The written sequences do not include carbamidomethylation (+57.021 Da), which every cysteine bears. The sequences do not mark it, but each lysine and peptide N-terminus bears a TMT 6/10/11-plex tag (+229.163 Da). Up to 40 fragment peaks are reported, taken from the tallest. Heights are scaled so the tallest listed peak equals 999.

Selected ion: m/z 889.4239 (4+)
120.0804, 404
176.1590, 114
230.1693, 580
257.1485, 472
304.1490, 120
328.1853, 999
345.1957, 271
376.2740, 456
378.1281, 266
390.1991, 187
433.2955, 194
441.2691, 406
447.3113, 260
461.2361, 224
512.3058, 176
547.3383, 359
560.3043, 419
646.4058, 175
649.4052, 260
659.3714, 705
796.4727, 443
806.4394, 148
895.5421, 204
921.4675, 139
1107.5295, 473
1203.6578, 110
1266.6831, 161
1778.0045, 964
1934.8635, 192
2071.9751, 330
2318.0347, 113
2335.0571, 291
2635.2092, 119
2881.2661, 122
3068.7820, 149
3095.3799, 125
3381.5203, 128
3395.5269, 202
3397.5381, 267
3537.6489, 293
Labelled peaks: [(376.2740, "y1"), (433.2955, "y2"), (547.3383, "y3"), (646.4058, "y4"), (2335.0571, "y18"), (390.1991, "b1"), (461.2361, "b2"), (560.3043, "b3"), (659.3714, "b4"), (806.4394, "b5"), (921.4675, "b6"), (1107.5295, "b8"), (2318.0347, "y18-NH3"), (378.1281, "int FDD"), (120.0804, "immonium F"), (230.1693, "cleaved tag")]
Best hit: CAVVFDDAIATVEFVNCQSVQCQVNGK and a calcium ion in place of two protons (+37.947 Da), position not fixed by the fragments (about even)

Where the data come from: Taxon: Nematostella vectensis. Experimental condition: material: decellularized mesoglea (extracellular matrix). Protein cleavage by trypsin. The mass spectrometer was Q Exactive.